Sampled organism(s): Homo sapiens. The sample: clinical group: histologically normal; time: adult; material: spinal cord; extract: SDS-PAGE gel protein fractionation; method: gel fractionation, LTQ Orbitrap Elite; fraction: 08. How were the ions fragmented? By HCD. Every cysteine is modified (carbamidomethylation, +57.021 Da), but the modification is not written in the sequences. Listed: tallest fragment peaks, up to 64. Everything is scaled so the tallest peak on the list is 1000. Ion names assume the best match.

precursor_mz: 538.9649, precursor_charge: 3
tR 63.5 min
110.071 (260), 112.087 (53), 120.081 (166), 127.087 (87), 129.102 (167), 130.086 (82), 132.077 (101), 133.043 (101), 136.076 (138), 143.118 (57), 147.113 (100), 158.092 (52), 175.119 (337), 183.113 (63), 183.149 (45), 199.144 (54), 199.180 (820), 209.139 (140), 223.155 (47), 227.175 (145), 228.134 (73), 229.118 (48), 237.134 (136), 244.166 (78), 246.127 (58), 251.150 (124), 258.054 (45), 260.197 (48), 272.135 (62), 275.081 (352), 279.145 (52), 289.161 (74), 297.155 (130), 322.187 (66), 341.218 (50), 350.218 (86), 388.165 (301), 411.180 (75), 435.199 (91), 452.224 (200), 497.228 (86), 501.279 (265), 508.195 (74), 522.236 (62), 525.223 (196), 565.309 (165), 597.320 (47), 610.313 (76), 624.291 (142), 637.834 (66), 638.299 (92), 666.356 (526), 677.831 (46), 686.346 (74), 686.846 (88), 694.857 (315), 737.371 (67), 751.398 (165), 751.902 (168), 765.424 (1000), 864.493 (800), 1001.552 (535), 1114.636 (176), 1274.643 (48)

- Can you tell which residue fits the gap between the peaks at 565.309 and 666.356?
  The separation is 101.047, consistent with threonine (T) at residue mass 101.048.

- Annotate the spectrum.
  m/z 175.119: y1 +R
m/z 289.161: y2 +N
m/z 452.224: y3 +Y
m/z 565.309: y4 +L
m/z 666.356: y5 +T
m/z 765.424: y6 +V
m/z 864.493: y7 +V
m/z 1001.552: y8 +H
m/z 501.279: y8 2+
m/z 1114.636: y9 +L
m/z 637.834: y10 2+ +C
m/z 694.857: y11 2+ +N
m/z 227.175: b2 +LL
m/z 341.218: b3 +N
m/z 158.092: y1-NH3
m/z 272.135: y2-NH3
m/z 435.199: y3-NH3
m/z 686.346: y11-NH3 2+
m/z 199.180: a2
m/z 199.144: int. VV
m/z 209.139: int. HV-CO
m/z 223.155: int. LH-CO
m/z 228.134: int. LN
m/z 237.134: int. HV
m/z 251.150: int. LH
m/z 275.081: int. NC
m/z 350.218: int. LHV
m/z 388.165: int. LNC
m/z 411.180: int. CLH
m/z 525.223: int. NCLH
m/z 110.071: imm. H
m/z 112.087: imm. R-NH3
m/z 133.043: imm. C(cam)
m/z 136.076: imm. Y
m/z 686.846: y11-NH3 2+ isotope

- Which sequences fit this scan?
  LLNCLHVVTLYNR
How sure: 99%

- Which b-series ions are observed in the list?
  b2 and b3.

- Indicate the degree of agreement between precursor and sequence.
  The error is +1.0 ppm relative to the theoretical m/z of 538.9643.

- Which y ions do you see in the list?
  y1, y2, y3, y4, y5, y6, y7, y8, y9, y10 and y11.